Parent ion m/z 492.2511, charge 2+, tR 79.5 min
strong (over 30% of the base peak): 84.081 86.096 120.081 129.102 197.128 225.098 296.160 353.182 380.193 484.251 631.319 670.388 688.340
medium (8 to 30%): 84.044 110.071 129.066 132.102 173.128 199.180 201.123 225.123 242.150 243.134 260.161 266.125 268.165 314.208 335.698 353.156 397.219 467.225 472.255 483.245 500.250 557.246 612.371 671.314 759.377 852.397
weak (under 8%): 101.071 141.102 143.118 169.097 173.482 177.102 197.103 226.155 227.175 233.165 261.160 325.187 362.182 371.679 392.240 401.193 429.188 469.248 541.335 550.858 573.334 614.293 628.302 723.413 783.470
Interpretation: [Gln->pyro-Glu]-QLAGFSHQI
Match confidence: 99%
Chemical formula: C45H66N12O13 | Explained intensity: 67% | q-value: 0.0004 | Source protein: Kinetochore-associated protein 1 (KNTC1, P50748) | Neutral mass: 982.488 Da | Order not shown by the fragments: Q1-L2
Peak annotations: 84.044: a1; 86.096: L/I immonium; 101.071: Q immonium; 110.071: H immonium; 120.081: F immonium; 129.066: int(AG); 132.102: y1; 197.103: int(SH-CO); 197.128: a2; 225.098: int(SH); 225.123: b2; 242.150: y2-H2O; 243.134: y2-NH3; 260.161: y2; 266.125: int(HQ); 268.165: a3; 296.160: b3; 325.187: a4; 353.156: int(SHQ); 353.182: b4; 371.679: y7-NH3++; 380.193: y7++; 397.219: y3; 429.188: int(GFSH); 467.225: y4-NH3; 472.255: a5; 483.245: precursor-H2O++; 484.251: y4; 500.250: b5; 614.293: y5-NH3; 631.319: y5; 671.314: y6-NH3; 688.340: y6; 759.377: y7; 852.397: b8

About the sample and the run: The sample material stems from Homo sapiens. Sample conditions: run type: fraction series; strain: SK-N-MC expressing HLA-A*02:01; material: cells; health: Ewing sarcoma; treatment: interferon gamma; dose: 100 IU/mL; time: 24 h; extract: HLA class I peptides (bb7.2 immunoprecipitation); fraction: 8. No protease step here; the peptides were measured undigested. Measured on Orbitrap Fusion (HCD).